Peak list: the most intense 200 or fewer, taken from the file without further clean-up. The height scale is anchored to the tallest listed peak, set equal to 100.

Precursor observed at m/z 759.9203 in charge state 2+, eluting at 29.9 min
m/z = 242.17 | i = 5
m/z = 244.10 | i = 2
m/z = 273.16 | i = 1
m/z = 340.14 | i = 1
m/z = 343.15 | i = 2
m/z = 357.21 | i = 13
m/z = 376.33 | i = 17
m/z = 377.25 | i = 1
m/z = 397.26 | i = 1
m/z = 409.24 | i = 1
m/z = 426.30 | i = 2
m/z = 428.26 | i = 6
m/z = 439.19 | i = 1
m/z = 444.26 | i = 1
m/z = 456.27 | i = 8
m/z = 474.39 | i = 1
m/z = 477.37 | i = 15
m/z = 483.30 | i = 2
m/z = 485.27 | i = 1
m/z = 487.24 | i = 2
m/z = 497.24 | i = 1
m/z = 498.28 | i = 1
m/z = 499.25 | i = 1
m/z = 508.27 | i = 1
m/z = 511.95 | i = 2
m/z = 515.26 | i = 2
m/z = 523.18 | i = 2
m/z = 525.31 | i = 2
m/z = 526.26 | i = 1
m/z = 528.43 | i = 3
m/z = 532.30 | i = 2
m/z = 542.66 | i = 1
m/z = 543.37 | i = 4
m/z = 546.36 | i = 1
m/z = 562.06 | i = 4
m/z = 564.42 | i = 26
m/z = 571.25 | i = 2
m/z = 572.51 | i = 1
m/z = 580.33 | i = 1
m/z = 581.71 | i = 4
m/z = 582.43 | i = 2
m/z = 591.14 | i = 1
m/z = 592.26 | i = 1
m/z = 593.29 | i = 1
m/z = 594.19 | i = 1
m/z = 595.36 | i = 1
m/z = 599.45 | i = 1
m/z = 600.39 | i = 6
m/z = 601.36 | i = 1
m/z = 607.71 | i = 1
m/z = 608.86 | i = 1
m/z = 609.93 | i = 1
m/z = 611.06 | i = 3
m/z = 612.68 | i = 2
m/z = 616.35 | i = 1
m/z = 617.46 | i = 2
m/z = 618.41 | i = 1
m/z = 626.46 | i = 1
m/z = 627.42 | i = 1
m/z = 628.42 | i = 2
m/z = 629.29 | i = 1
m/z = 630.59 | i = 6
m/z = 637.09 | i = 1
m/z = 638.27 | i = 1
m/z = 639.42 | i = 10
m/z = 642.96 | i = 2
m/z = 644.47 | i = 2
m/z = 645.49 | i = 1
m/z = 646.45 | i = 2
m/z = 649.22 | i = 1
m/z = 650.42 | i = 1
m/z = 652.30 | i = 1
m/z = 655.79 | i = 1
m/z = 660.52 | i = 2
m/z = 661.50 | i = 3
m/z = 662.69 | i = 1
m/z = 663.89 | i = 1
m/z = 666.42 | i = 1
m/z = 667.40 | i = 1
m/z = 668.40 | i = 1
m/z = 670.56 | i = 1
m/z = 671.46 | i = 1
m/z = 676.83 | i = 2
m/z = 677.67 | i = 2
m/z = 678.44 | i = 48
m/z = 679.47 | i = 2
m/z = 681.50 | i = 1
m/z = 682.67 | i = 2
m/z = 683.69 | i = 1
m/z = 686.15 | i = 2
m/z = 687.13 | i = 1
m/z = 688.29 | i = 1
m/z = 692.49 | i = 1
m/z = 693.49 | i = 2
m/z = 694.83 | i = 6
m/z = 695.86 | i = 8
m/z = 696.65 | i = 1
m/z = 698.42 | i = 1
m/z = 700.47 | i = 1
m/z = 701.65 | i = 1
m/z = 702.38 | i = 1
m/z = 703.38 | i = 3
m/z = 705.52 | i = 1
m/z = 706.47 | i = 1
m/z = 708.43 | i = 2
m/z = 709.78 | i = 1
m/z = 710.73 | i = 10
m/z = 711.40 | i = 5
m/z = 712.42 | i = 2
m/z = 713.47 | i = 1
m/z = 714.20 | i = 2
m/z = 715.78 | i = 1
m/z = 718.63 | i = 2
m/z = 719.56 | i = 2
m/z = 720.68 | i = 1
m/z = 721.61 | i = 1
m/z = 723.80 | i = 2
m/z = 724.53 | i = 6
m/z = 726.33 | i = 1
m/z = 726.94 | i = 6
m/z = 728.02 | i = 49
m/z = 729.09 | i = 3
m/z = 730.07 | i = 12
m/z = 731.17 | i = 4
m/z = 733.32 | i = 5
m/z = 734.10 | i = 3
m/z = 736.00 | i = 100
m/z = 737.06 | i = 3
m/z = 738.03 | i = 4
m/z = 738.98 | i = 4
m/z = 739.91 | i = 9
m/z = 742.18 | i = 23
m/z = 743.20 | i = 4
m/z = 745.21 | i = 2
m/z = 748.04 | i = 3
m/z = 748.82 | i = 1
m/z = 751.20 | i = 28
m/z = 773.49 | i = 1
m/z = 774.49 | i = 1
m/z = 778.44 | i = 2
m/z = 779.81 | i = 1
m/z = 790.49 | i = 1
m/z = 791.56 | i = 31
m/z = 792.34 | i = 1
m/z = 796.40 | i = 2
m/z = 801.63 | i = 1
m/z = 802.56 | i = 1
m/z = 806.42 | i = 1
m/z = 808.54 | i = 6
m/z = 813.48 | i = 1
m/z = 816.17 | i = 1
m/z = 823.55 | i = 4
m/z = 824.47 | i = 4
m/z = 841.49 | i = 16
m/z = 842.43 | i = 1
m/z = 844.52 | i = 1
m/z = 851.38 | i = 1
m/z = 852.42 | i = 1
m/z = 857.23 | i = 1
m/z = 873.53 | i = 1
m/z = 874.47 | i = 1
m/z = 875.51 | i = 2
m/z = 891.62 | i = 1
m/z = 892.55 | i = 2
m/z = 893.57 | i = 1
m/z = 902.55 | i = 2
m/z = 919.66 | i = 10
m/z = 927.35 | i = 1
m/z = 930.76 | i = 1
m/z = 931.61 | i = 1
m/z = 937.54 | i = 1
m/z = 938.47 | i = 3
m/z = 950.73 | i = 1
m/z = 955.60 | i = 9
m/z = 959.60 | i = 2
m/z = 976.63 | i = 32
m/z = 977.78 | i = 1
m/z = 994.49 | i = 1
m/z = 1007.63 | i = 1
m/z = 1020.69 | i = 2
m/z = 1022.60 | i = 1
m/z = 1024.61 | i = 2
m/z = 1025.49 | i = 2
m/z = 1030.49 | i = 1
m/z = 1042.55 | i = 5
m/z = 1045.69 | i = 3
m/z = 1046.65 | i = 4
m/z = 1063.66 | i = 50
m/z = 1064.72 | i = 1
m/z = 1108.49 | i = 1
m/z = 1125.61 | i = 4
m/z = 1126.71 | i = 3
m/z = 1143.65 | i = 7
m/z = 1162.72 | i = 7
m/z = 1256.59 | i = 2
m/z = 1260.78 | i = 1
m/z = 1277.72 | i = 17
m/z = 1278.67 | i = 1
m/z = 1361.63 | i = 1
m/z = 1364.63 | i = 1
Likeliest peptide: LQDVSGQLNSTK(tmt) (secure, 99%)
Modified residues: a TMT 6/10/11-plex tag on K12 | Theoretical neutral mass: 1517.8252 Da | Error: +0.5 ppm | Explained intensity: 48% | Bonds covered: 11 of 11 | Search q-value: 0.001 | Source protein: Bromodomain-containing protein 2 (BRD2, P25440) | Residues: 740-751 | Taxon: Homo sapiens
Matched peaks: y1 (376.33), y2 (477.37), y3 (564.42), y4 (678.44), y5 (791.56), y6 (919.66), y7 (976.63), y8 (1063.66), y9 (1162.72), y10 (1277.72), y10(2+) (639.42), y11(2+) (703.38), b2 (242.17), b3 (357.21), b4 (456.27), b5 (543.37), b6 (600.39), b8 (841.49), b9 (955.60), b10 (1042.55), b11 (1143.65), y4-NH3 (661.50), y7-NH3 (959.60), y8-H2O (1045.69), y8-NH3 (1046.65), b5-H2O (525.31), b7-NH3 (711.40), b8-H2O (823.55), b8-NH3 (824.47), b9-NH3 (938.47), b10-NH3 (1025.49), b11-H2O (1125.61), a4 (428.26), a5 (515.26), precursor-H2O(2+) (751.20), y1 M+1 (377.25), b6 M+1 (601.36), y4-NH3 M+1 (662.69), y4 M+1 (679.47), b7-NH3 M+1 (712.42), b8 M+1 (842.43), y7 M+1 (977.78), y8 M+1 (1064.72), y10 M+1 (1278.67)

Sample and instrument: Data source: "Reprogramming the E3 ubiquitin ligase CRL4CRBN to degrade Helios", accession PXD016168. Sample species: Homo sapiens. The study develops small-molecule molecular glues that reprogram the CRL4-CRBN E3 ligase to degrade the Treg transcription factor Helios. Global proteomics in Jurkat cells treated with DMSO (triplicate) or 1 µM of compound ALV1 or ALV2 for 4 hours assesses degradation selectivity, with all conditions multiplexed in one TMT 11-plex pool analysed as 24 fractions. Conditions of this sample: run type: fraction series; strain: Jurkat; material: cells; health: T-cell acute lymphoblastic leukemia cell line; time: 4 hours; tmt channels: vehicle (DMSO) x3, ALV1 1 µM, ALV2 1 µM; fraction: 17. Proteins were subjected to digestion with trypsin. Note that the data were acquired on Orbitrap Fusion Lumos with CID fragmentation. Expect fragment mass errors of up to 0.5 m/z.